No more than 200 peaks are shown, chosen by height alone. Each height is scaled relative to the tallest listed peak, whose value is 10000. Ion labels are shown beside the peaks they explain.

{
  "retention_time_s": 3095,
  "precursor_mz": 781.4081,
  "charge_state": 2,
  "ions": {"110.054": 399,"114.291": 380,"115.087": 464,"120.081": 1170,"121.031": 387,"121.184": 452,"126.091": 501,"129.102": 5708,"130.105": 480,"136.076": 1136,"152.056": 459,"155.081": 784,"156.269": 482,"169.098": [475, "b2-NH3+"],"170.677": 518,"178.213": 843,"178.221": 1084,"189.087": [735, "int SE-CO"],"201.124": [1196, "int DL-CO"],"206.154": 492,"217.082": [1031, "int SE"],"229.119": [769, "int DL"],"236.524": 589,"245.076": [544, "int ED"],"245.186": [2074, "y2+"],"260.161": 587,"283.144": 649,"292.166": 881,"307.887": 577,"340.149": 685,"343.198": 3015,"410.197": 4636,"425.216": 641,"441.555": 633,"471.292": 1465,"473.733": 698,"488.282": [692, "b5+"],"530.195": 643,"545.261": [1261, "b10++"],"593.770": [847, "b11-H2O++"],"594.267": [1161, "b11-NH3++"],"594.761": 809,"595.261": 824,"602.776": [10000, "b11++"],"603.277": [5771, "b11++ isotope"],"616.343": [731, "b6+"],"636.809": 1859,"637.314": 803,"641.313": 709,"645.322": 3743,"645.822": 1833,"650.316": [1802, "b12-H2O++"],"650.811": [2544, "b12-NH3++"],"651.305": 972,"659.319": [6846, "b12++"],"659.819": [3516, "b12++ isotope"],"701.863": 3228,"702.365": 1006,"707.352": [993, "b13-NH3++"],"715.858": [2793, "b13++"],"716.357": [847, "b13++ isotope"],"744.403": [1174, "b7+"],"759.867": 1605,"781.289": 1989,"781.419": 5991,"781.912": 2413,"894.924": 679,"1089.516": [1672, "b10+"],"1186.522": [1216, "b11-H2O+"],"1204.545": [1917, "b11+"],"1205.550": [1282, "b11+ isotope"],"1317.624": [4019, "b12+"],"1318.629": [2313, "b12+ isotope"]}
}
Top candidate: KGSSKQQSEEDLLL 99%
Monoisotopic mass: 1560.7995 Da | Error: +1.4 ppm | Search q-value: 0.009 | Source protein: Translocon-associated protein subunit gamma (SSR3, Q9UNL2) | Observed mass: 1560.802 Da | Residues the ladder does not order: K1-K5, S8-E10

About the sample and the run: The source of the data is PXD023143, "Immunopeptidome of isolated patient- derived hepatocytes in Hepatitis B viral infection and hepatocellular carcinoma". Sampled organism(s): Homo sapiens. Conditions of this sample: extract: HLA-I bound peptides (immunoprecipitation). Enzyme: none (no digestion step). Measured on Orbitrap Fusion Lumos (HCD).